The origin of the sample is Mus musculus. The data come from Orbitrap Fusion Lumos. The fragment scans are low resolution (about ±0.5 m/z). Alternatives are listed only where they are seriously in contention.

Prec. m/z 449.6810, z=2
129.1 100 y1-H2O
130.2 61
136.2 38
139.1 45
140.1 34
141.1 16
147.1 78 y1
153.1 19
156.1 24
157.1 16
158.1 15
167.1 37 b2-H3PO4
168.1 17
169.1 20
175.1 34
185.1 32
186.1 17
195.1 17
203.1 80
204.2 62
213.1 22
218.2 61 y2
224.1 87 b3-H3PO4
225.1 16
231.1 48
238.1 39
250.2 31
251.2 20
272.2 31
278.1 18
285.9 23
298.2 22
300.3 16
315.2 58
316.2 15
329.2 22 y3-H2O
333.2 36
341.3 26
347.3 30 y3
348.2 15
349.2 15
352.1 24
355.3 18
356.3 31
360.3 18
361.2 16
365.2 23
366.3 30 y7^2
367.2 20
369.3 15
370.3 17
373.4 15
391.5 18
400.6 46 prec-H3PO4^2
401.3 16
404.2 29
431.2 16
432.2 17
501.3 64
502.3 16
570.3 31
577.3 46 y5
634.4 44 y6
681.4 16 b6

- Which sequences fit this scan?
  S[Phospho]PGTEEAK
How sure: 98%

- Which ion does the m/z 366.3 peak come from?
  The annotation at m/z 366.3 is y7^2, which stands for the last 7 residues (PGTEEAK), charge 2+.